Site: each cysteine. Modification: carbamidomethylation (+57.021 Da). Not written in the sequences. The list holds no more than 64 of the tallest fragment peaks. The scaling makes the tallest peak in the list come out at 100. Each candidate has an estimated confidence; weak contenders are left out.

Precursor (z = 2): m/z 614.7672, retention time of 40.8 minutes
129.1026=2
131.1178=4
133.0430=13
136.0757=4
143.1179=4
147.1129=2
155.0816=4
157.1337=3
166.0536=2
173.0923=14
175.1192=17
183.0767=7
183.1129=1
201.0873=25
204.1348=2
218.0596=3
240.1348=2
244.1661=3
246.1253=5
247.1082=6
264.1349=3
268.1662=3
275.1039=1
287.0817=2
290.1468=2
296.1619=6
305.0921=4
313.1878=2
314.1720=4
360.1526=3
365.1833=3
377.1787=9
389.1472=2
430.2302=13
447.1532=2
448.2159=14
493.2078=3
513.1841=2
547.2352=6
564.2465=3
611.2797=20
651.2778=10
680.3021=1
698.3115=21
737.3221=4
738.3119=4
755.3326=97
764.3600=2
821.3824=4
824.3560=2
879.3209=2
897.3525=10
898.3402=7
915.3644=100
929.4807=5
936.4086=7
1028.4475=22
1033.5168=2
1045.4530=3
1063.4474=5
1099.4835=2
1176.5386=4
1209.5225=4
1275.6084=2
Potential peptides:
1. EALCGSYASDR [99%]
Monoisotopic mass: 1227.5190 Da; Error: +0.7 ppm; Intensity explained: 75%; Precursor neutral mass: 1227.520 Da
Annotated peaks:
  133.0430 C(cam) immonium
  136.0757 Y immonium
  173.0923 a2
  175.1192 y1
  183.0767 b2-H2O
  201.0873 b2
  218.0596 internal CG
  287.0817 internal CGS-H2O
  290.1468 y2
  296.1619 b3-H2O
  305.0921 internal CGS
  314.1720 b3
  360.1526 y3-NH3
  377.1787 y3
  448.2159 y4
  611.2797 y5
  680.3021 y6-H2O
  698.3115 y6
  737.3221 y7-H2O
  738.3119 y7-NH3
  755.3326 y7
  897.3525 y8-H2O
  898.3402 y8-NH3
  915.3644 y8
  1028.4475 y9
  1099.4835 y10

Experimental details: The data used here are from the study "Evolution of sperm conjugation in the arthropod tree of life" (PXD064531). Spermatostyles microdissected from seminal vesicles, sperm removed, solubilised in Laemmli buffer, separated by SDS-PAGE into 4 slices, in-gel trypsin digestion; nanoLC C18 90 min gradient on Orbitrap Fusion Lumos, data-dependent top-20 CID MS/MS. Experimental condition: organism: Cuerna striata; material: spermatostyles (pooled from several males); extract: SDS-PAGE gel slice, in-gel tryptic digest; fraction: gel slice 3. Digestion was done with trypsin. Note that the instrument was Orbitrap Fusion Lumos.